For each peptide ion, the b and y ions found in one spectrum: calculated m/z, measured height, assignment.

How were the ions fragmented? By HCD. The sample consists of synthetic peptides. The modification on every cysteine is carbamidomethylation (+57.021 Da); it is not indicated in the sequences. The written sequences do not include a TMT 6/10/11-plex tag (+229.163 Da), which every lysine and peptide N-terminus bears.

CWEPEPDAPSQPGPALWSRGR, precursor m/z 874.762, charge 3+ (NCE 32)
175.119/100 y1+
232.140/60 y2+
331.180/10 y5++
387.722/20 y6++
388.242/20 y3+
390.201/310 b1+
471.767/40 y8++
475.274/20 y4+
500.278/20 y9++
548.804/330 y10++
576.280/210 b2+
612.833/20 y11++
656.349/30 y12++
661.353/50 y5+
704.876/190 y13++
705.323/820 b3+
740.394/1000 y14++
774.437/20 y6+
802.376/50 b4+
845.474/20 y7+
846.434/240 y16++
931.418/500 b5+
942.527/40 y8+
959.482/260 y18++
999.548/50 y9+
1024.003/20 y19++
1096.601/230 y10+
1117.043/40 y20++
1143.498/410 b7+
1214.535/180 b8+
1224.584/40 b20++
1311.692/30 y12+
1408.744/40 y13+
1479.781/40 y14+

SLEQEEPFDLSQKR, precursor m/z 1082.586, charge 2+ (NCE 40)
175.119/240 y1+
317.202/760 b1+
430.286/370 b2+
532.377/110 y2+
559.329/590 b3+
610.353/90 y8++
660.435/60 y3+
687.387/400 b4+
747.467/110 y4+
816.430/440 b5+
860.552/1000 y5+
945.473/350 b6+
975.578/70 y6+
1042.525/40 b7+
1122.647/30 y7+
1219.700/480 y8+
1304.621/190 b9+
1348.742/120 y9+
1477.785/40 y10+
1734.886/30 y12+

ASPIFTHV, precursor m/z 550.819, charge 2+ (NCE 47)
118.086/20 y1+
255.145/290 y2+
356.193/30 y3+
388.239/1000 b2+
485.292/250 b3+
598.376/540 b4+
745.445/120 b5+
846.492/20 b6+

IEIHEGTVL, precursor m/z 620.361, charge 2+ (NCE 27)
132.102/20 y1+
231.170/50 y2+
343.254/10 b1+
361.724/130 b4++
389.239/20 y4+
426.245/300 b5++
454.756/290 b6++
472.297/120 b2+
505.279/1000 b7++
518.282/50 y5+
585.381/90 b3+
655.341/30 y6+
722.440/220 b4+
768.425/30 y7+
851.482/70 b5+
908.504/30 b6+
1009.552/30 b7+

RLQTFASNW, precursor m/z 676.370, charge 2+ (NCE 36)
205.097/420 y1+
319.140/210 y2+
364.734/260 b4++
386.271/300 b1+
438.269/730 b5++
473.787/870 b6++
499.355/160 b2+
517.303/530 b7++
574.325/1000 b8++
627.414/150 b3+
728.462/200 b4+
875.530/430 b5+
946.567/510 b6+
1033.599/460 b7+
1147.642/700 b8+

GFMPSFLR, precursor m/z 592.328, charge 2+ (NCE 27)
175.119/1000 y1+
287.192/150 b1+
288.203/40 y2+
434.260/180 b2+
565.301/510 b3+
619.356/260 y5+
749.385/280 b5+
750.397/140 y6+
896.454/500 b6+
897.465/290 y7+
1009.538/370 b7+

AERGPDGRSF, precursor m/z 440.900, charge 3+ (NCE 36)
166.086/140 y1+
253.118/120 y2+
293.679/220 b3++
301.207/180 b1+
322.190/50 b4++
339.664/90 y6++
368.175/10 y7++
370.716/40 b5++
428.230/1000 b6++
430.250/260 b2+
446.225/50 y8++
456.740/130 b7++
466.241/860 y4+
510.746/60 y9++
581.268/480 y5+
678.321/140 y6+
735.342/130 y7+

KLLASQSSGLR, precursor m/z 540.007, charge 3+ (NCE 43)
175.119/1000 y1+
288.203/40 y2+
294.218/900 b1++
345.224/90 y3+
350.760/920 b2++
407.302/870 b3++
432.257/150 y4+
442.820/590 b4++
486.336/430 b5++
519.289/280 y5+
550.366/480 b6++
587.428/160 b1+
593.882/310 b7++
637.398/160 b8++
647.347/130 y6+
665.908/210 b9++
700.512/70 b2+
722.450/130 b10++
734.379/380 y7+
805.416/520 y8+
813.596/70 b3+
918.500/240 y9+
971.665/40 b5+
1031.584/240 y10+
1273.788/20 b8+

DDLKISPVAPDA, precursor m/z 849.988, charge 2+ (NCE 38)
205.082/130 y2+
302.135/900 y3+
345.197/250 b1+
373.172/200 y4+
460.224/660 b2+
565.845/1000 b6++
569.293/30 y6+
573.308/180 b3+
614.371/270 b7++
663.905/700 b8++
699.424/250 b9++
805.464/40 b11++
930.566/340 b4+
1043.650/130 b5+
1130.682/110 b6+
1227.735/20 b7+
1326.803/50 b8+
1397.840/20 b9+

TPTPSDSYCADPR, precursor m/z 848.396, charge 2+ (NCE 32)
175.119/50 y1+
272.172/1000 y2+
331.218/130 b1+
529.318/40 b3+
828.430/70 b6+
868.362/30 y7+
915.462/10 b7+
1167.474/10 y10+
1365.574/50 y12+
1424.620/270 b11+

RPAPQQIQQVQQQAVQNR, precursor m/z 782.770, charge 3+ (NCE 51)
175.119/740 y1+
193.639/50 b1++
277.684/180 b3++
289.162/210 y2+
326.211/350 b4++
386.271/720 b1+
390.240/880 b5++
417.220/260 y3+
454.269/1000 b6++
483.324/110 b2+
510.811/230 b7++
516.289/210 y4+
554.361/200 b3+
574.841/280 b8++
587.326/290 y5+
638.870/130 b9++
651.414/170 b4+
688.404/10 b10++
715.385/150 y6+
779.473/600 b5+
843.443/120 y7+
907.531/350 b6+
965.545/20 b15++
971.502/100 y8+
1020.615/90 b7+
1070.570/50 y9+
1148.674/50 b8+
1198.629/30 y10+
1276.732/20 b9+
1326.687/20 y11+

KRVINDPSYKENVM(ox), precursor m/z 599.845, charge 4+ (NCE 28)
166.053/700 y1+
265.122/310 y2+
379.165/50 y3+
395.589/870 b6+++
427.940/60 b7+++
456.950/170 b8+++
508.207/30 y4+
511.305/70 b9+++
514.768/20 y6++
535.366/20 b5++
592.879/720 b6++
606.810/30 y8++
630.391/580 b10+++
673.405/440 b11+++
684.922/170 b8++
711.419/1000 b12+++
744.442/800 b13+++
766.453/30 b9++
865.465/30 y5+
1028.528/10 y6+
1212.613/30 y8+

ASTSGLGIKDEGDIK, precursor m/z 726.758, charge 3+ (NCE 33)
301.207/238 b1+
376.276/286 y1+
388.239/95 b2+
489.287/95 b3+
489.360/857 y2+
576.319/48 b4+
631.871/143 y7++
633.341/95 b5+
637.398/143 b9++
661.408/190 y4+
688.414/48 y8++
694.911/619 b10++
716.924/190 y9++
746.425/143 b6+
759.432/190 b11++
773.466/48 y10++
790.451/333 y5+
801.977/95 y11++
803.446/143 b7+
845.457/1000 b13++
896.017/95 y13++
901.999/95 b14++
905.478/143 y6+
916.530/95 b8+
939.533/190 y14++